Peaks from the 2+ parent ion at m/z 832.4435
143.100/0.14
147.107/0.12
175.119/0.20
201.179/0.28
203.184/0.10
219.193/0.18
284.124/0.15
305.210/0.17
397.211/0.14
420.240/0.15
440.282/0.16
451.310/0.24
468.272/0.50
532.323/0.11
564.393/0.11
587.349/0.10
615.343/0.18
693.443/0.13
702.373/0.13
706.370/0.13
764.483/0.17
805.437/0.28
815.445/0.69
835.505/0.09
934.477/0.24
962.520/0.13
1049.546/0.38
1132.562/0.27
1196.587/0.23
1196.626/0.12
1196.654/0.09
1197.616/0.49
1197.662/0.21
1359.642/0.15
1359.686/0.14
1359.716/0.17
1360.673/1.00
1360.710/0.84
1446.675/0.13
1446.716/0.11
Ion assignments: y1 +R = 175.119, y4 +LLM = 532.323, y7 +PGE = 815.445, y8 +F = 962.520, y9 +S = 1049.546, y10 +F = 1196.626, b1 +[iTRAQ8plex]-Y = 468.272, b2 +F = 615.343, b3 +S = 702.373, b7 = 1132.562, a1 = 440.282, a2 = 587.349, PGE internal = 284.124, PGEL internal = 397.211, tag ion = 305.210
Peptide call: [iTRAQ8plex]-YFSFPGELLMR
Confidence in the match: 0.99
Observed mass: 1662.872 Da

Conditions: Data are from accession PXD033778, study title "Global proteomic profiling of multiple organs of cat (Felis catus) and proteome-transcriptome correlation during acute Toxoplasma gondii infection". The sample is from Felis catus. For digestion, trypsin was used. Spectra from TripleTOF 5600.